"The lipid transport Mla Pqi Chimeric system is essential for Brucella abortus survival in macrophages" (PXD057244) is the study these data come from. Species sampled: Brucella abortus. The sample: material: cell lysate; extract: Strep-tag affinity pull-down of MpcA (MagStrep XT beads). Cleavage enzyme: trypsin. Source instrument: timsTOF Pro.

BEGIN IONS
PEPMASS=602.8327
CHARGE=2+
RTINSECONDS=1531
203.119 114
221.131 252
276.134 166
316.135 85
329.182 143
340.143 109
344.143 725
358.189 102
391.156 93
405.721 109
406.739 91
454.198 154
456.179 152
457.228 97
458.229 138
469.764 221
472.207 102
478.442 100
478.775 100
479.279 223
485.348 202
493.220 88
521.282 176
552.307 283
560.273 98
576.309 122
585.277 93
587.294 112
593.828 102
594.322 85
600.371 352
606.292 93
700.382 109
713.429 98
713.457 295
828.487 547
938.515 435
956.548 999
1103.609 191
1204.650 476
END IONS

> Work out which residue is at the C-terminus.
The residue is lysine (K).

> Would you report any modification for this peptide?
The answer is no.

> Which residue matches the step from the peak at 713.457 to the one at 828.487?
With a residue mass of 115.027, aspartate (D) matches the gap of 115.030.

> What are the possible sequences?
TFQDIDLKPK (prob. 0.99)

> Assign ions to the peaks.
956.548 is y8 | 344.143 is internal DID | 828.487 is y7 | 938.515 is y8-H2O | 600.371 is y5 | 713.457 is y6 | 552.307 is y9 2+ | 221.131 is a2 | 469.764 is y8-H2O 2+ | 485.348 is y4 | 1103.609 is y9 | 276.134 is internal FQ | 587.294 is b5-H2O | 472.207 is internal QDID | 593.828 is p-H2O 2+ | 478.775 is y8 2+ | 457.228 is internal DIDL | 594.322 is p-NH3 2+

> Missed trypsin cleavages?
It has none.